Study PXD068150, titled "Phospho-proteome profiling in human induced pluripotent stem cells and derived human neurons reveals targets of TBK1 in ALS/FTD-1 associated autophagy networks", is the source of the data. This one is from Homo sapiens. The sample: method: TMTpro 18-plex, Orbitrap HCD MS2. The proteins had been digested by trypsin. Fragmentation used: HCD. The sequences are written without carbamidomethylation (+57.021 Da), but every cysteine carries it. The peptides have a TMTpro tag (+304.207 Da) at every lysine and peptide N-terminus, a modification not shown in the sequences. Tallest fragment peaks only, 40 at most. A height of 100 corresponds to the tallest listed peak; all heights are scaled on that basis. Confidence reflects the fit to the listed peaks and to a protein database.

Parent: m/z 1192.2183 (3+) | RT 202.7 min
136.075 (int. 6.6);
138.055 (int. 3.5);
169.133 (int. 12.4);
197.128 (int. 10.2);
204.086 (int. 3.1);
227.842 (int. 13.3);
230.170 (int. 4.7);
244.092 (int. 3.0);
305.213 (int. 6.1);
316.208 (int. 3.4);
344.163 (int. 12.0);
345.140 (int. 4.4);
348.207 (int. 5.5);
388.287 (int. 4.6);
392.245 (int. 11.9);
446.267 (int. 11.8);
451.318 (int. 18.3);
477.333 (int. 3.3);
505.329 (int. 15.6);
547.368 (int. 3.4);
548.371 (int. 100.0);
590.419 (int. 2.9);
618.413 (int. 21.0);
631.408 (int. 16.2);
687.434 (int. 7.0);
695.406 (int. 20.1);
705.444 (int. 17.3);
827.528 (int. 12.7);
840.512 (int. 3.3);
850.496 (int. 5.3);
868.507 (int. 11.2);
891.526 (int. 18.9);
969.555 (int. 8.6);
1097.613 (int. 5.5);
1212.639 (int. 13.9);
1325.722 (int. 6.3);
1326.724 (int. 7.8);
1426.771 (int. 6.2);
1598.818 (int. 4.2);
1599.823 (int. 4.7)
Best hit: SLLSYTQDLTGDGDGEDGDGSDT(ph)PVM(ox)PK
Reliability: moderate
Competing matches: SLLSYTQDLTGDGDGEDGDGS(ph)DTPVM(ox)PK (very low)
The doubt is over which residue is modified.
Source protein: DNA (cytosine-5)-methyltransferase 3B (DNMT3B, Q9UBC3); Residues: 62-89; Species: Homo sapiens
Assignments for the leading candidate: 136.075 = Imm-Y; 169.133 = internal PV-CO; 197.128 = internal PV; 244.092 = internal QD; 305.213 = whole tag; 316.208 = y3-CH4SO^2+; 344.163 = internal PVM(ox); 345.140 = internal TQD; 348.207 = y3^2+; 392.245 = b1; 446.267 = y5^2+; 451.318 = y1; 477.333 = a2; 505.329 = b2; 548.371 = y2; 590.419 = a3; 618.413 = b3; 631.408 = y3-CH4SO; 687.434 = b4-H2O; 695.406 = y3; 705.444 = b4; 827.528 = y5-CH4SO; 840.512 = a5; 850.496 = b5-H2O; 868.507 = b5; 891.526 = y5; 969.555 = b6; 1097.613 = b7; 1212.639 = b8; 1325.722 = b9; 1326.724 = b9 13C; 1426.771 = b10; 1598.818 = b12; 1599.823 = b12 13C